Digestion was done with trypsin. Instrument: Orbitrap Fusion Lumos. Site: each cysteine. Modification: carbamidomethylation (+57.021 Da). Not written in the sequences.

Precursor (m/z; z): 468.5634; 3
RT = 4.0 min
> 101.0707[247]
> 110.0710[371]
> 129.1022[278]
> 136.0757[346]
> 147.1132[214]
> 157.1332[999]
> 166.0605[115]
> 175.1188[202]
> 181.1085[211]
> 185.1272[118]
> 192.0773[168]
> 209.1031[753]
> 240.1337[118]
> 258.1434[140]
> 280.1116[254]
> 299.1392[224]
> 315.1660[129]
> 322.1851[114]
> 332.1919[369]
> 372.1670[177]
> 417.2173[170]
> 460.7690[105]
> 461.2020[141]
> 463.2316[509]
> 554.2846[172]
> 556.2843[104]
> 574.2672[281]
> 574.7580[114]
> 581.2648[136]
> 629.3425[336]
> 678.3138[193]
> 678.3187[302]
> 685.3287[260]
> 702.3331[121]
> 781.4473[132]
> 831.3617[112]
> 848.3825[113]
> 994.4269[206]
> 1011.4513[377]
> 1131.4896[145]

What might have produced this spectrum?
AIAHYEQQMGQK
Estimated probability: 0.99

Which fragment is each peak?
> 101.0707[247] immonium Q
> 110.0710[371] immonium H
> 129.1022[278] y1-H2O
> 136.0757[346] immonium Y
> 147.1132[214] y1
> 157.1332[999] a2
> 166.0605[115] ?
> 175.1188[202] ?
> 181.1085[211] int AH-CO
> 185.1272[118] b2
> 192.0773[168] ?
> 209.1031[753] int AH
> 240.1337[118] ?
> 258.1434[140] y2-NH3
> 280.1116[254] ?
> 299.1392[224] ?
> 315.1660[129] y3-NH3
> 322.1851[114] int IAH
> 332.1919[369] y3
> 372.1670[177] int AHY
> 417.2173[170] ?
> 460.7690[105] ?
> 461.2020[141] ?
> 463.2316[509] y4
> 554.2846[172] ?
> 556.2843[104] b5
> 574.2672[281] y5-NH3
> 574.7580[114] y9++
> 581.2648[136] ?
> 629.3425[336] ?
> 678.3138[193] ?
> 678.3187[302] ?
> 685.3287[260] b6
> 702.3331[121] precursor++
> 781.4473[132] ?
> 831.3617[112] y7-NH3
> 848.3825[113] y7
> 994.4269[206] y8-NH3
> 1011.4513[377] y8
> 1131.4896[145] y9-NH3

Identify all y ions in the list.
y1, y3, y4, y7, y8 and y9.

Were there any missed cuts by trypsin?
It has none.

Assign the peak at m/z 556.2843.
The annotation at m/z 556.2843 is b5, which stands for the first 5 residues (AIAHY), charge 1+.